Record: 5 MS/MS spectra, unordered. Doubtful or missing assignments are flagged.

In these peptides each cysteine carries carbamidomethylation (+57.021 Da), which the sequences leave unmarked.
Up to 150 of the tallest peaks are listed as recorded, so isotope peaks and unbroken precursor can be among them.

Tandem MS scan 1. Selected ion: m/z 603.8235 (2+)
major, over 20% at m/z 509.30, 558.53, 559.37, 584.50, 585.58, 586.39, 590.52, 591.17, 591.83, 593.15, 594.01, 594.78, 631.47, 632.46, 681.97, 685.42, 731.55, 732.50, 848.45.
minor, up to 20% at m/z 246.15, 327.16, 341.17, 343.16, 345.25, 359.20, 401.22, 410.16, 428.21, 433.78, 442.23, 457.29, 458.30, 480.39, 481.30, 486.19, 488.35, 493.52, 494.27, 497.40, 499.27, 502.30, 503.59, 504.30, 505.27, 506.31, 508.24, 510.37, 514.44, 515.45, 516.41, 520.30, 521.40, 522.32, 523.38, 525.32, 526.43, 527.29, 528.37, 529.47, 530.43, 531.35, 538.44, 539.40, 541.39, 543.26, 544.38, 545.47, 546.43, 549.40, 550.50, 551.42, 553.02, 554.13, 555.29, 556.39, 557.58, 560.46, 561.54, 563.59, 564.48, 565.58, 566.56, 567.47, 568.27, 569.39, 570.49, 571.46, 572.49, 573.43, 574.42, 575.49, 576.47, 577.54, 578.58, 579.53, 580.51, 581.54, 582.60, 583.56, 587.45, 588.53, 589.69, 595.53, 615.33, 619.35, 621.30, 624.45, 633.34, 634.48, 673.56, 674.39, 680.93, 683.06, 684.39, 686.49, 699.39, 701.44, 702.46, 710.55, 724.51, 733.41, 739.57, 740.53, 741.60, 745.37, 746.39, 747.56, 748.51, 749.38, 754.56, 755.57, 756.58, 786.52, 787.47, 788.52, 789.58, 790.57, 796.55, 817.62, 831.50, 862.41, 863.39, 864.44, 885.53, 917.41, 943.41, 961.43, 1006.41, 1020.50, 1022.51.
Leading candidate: [+42.0106]-SAGTYVQIVAR
Confidence: more likely than not
Not ruled out: none in contention
Peaks accounted for: 246.15: y2+, 345.25: y3+, 458.30: y4+, 586.39: y5+, 685.42: y6+, 848.45: y7+, 1006.41: y9+, 359.20: b4+, 522.32: b5+, 621.30: b6+, 862.41: b8+, 961.43: b9+, 327.16: y3-H2O+, 831.50: y7-NH3+, 341.17: b4-H2O+, 943.41: b9-H2O+, 587.45: y5+ isotope, 686.49: y6+ isotope, 863.39: b8+ isotope

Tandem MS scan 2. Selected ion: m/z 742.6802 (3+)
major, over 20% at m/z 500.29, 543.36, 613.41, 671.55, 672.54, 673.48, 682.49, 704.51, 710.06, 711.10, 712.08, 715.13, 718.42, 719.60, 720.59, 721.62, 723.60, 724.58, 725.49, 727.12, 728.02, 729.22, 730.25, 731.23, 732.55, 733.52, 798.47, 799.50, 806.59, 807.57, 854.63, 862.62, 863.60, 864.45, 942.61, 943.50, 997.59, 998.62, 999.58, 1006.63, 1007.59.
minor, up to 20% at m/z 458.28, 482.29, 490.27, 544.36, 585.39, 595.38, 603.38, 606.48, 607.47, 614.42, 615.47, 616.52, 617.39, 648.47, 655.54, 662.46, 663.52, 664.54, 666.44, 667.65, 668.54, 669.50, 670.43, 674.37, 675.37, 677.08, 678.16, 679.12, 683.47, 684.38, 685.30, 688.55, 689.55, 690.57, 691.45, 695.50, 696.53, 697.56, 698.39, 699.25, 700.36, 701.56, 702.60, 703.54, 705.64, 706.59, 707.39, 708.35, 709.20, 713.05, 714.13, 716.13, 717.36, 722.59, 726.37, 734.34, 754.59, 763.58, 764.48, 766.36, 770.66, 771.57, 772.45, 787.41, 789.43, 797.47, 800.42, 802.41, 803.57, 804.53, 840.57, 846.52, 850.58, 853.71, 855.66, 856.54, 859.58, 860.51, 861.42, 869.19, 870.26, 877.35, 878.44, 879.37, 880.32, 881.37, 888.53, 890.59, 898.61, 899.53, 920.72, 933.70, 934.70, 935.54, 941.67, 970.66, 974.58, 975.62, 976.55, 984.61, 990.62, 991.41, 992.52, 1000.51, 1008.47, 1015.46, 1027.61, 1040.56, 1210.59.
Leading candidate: VLESAIANAEH[+15.9949]NDGADIDDLK
Confidence: more likely than not
Not ruled out: none in contention
Peaks accounted for: 490.27: y4+, 603.38: y5+, 718.42: y6+, 789.43: y7+, 846.52: y8+, 807.57: y15++, 899.53: y17++, 1007.59: y19++, 500.29: b5+, 613.41: b6+, 684.38: b7+, 798.47: b8+, 998.62: b10+, 719.60: b14++

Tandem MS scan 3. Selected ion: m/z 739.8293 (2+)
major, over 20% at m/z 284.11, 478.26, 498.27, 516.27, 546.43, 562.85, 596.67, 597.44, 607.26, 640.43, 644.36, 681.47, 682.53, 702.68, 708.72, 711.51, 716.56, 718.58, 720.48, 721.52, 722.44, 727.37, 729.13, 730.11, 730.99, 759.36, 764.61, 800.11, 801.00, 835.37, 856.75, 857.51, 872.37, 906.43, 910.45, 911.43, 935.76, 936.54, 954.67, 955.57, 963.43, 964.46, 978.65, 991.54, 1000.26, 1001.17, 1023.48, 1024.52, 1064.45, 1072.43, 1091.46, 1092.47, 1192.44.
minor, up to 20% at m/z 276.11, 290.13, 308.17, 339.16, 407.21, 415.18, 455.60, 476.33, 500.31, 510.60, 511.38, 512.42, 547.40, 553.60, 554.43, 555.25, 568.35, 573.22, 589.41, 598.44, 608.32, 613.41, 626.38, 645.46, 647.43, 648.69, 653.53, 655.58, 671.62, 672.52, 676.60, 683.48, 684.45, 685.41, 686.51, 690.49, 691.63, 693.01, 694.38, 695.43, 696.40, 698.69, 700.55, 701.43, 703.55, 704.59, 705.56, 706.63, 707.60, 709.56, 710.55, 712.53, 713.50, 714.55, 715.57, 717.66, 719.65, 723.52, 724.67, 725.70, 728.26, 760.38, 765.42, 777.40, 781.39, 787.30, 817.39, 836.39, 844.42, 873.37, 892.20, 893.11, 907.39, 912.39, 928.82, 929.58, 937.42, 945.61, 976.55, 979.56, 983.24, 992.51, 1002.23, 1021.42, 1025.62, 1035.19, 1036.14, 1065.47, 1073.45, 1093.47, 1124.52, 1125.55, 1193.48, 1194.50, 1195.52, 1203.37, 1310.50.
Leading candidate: [+26.0157]-AADMTGADIEAMTR
Confidence: more likely than not
Not ruled out: none in contention
Peaks accounted for: 276.11: y2+, 407.21: y3+, 478.26: y4+, 607.26: y5+, 720.48: y6+, 835.37: y7+, 906.43: y8+, 963.43: y9+, 1064.45: y10+, 1195.52: y11+, 1310.50: y12+, 284.11: b3+, 415.18: b4+, 516.27: b5+, 573.22: b6+, 644.36: b7+, 759.36: b8+, 872.37: b9+, 1072.43: b11+, 817.39: y7-H2O+, 498.27: b5-H2O+, 555.25: b6-H2O+, 983.24: b10-H2O+, 730.99: p-H2O++, 608.32: y5+ isotope, 645.46: b7+ isotope, 760.38: b8+ isotope, 836.39: y7+ isotope, 873.37: b9+ isotope, 907.39: y8+ isotope, 964.46: y9+ isotope, 1065.47: y10+ isotope, 1073.45: b11+ isotope

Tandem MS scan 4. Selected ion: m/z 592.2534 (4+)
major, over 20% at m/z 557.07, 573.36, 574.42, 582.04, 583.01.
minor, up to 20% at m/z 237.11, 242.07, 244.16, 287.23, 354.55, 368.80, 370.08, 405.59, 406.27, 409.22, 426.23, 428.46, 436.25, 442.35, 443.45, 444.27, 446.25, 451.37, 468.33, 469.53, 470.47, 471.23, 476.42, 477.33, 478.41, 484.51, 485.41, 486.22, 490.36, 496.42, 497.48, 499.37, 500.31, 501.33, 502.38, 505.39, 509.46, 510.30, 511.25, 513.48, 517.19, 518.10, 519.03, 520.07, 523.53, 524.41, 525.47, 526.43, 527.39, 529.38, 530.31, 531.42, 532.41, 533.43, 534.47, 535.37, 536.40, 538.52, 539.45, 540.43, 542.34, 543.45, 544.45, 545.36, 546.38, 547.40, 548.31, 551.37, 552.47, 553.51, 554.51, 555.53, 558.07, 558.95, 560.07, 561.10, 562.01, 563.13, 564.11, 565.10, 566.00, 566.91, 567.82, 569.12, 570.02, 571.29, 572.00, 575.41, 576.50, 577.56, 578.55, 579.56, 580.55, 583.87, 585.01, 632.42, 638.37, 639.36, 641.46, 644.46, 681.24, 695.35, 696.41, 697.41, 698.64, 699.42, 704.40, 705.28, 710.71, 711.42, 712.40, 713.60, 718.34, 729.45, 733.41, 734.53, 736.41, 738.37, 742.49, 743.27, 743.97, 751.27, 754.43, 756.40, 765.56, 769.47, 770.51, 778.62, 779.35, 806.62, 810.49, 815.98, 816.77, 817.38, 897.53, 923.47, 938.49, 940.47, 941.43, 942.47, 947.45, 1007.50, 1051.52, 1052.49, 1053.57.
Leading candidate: VHAQHYFSDDN[-17.0265]GSDGDKTYAR
Confidence: more likely than not
Not ruled out: none in contention
Peaks accounted for: 510.30: y4+, 638.37: y5+, 810.49: y7+, 742.49: y14++, 815.98: y15++, 710.71: y19+++, 237.11: b2+, 573.36: b5+, 639.36: y5+ isotope

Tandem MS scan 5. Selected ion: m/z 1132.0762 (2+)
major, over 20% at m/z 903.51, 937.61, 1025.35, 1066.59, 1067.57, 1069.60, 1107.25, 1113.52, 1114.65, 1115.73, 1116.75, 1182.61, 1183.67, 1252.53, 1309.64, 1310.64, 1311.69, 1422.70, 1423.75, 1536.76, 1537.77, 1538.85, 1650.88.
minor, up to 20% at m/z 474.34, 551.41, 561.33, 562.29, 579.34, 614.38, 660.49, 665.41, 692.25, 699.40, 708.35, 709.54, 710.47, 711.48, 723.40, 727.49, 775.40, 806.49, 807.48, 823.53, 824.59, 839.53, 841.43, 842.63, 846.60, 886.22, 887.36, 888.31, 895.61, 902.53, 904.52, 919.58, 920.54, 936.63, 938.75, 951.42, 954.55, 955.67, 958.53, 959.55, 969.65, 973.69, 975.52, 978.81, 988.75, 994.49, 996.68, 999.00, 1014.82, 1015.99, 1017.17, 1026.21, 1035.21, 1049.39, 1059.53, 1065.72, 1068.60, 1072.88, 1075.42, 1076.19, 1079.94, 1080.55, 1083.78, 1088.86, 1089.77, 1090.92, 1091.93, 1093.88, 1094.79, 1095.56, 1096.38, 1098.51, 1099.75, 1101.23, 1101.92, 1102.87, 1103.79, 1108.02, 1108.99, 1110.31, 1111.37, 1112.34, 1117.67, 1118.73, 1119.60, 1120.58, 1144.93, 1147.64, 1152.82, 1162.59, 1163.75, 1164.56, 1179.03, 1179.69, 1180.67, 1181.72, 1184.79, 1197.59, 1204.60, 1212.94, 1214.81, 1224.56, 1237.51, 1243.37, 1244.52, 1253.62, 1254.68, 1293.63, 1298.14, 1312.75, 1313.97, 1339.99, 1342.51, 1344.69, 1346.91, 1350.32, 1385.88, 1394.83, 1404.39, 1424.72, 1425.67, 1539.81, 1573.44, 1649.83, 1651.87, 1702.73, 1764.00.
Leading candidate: LTGNNLLN[+0.9840]LGWYQDVSDVLK
Confidence: about even
Not ruled out: LTGN[+0.9840]NLLNLGWYQDVSDVLK [less likely]; LTGNN[+0.9840]LLNLGWYQDVSDVLK [less likely]
Peaks accounted for, taking the likeliest candidate: 474.34: y4+, 561.33: y5+, 660.49: y6+, 775.40: y7+, 903.51: y8+, 1066.59: y9+, 1252.53: y10+, 1309.64: y11+, 1422.70: y12+, 1537.77: y13+, 1650.88: y14+, 1764.00: y15+, 996.68: y17++, 841.43: b8+, 954.55: b9+, 1197.59: b11+, 1702.73: b15+, 708.35: b7-H2O+, 823.53: b8-H2O+, 936.63: b9-H2O+, 937.61: b9-NH3+, 994.49: b10-NH3+, 1179.69: b11-H2O+, 562.29: y5+ isotope, 904.52: y8+ isotope, 938.75: b9-NH3+ isotope, 955.67: b9+ isotope, 1067.57: y9+ isotope, 1253.62: y10+ isotope, 1310.64: y11+ isotope, 1423.75: y12+ isotope, 1538.85: y13+ isotope, 1651.87: y14+ isotope

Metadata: The study profiles the proteome of Salmonella enterica serovar Typhimurium cells infected with the giant phage SPN3US. It compares them with an uninfected culture at 20 minutes post infection. Each sample's gel lane was cut into six slices that were analysed separately. Proteins were proteolysed with trypsin. MS/MS acquired on LTQ Orbitrap Velos. Fragment masses are of low resolution, good to about 0.5 m/z.